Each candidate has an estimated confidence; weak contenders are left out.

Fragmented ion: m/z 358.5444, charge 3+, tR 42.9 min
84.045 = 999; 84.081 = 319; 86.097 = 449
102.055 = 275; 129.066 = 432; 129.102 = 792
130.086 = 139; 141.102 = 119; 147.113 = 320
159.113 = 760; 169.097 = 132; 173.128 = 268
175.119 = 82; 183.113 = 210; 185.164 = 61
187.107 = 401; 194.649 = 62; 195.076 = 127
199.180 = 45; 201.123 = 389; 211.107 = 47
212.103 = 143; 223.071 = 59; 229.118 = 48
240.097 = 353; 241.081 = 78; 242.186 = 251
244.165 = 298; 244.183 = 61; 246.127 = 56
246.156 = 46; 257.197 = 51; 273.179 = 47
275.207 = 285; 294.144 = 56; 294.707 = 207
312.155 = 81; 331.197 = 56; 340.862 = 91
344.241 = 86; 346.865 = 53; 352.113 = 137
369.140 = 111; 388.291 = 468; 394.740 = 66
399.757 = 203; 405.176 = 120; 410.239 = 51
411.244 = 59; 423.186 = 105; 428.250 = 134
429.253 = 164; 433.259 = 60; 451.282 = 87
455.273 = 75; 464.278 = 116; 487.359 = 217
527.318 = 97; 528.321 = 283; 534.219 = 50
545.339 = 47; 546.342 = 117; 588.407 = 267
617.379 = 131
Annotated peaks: y1 at 147.113; y2 at 275.207; y3 at 388.291; y3++ at 194.649; y4 at 487.359; y4++ at 244.183; y5 at 588.407; y5++ at 294.707; y6++ at 344.241; y1-H2O at 129.102; y1-NH3 at 130.086; y2-H2O at 257.197; y7-H2O++ at 399.757; y8-NH3++ at 464.278; b2-H2O at 240.097; b2-NH3 at 241.081; b3-H2O at 369.140; a1 at 102.055; E-H2O immonium at 84.045; K-NH3 immonium at 84.081; L/I immonium at 86.097
Possible peptides:
* EQEVTVLKK (prob. 0.99)
Precursor error: -1.4 ppm
Share of listed intensity explained: 49%
Precursor neutral mass: 1072.611 Da
Stretches of unproven order: E1-E3

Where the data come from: The sample under study is from Homo sapiens. Liver homogenised in RIPA buffer; soluble supernatant and insoluble pellet (re-extracted in RIPA) fractions; eFASP trypsin digestion; LC-MS/MS on Q Exactive Plus; MaxQuant label-free quantification. The sample: material: liver tissue; extract: insoluble fraction (RIPA pellet re-extraction). The digestion used trypsin. MS2 spectra: HCD, acquired on Q Exactive Plus.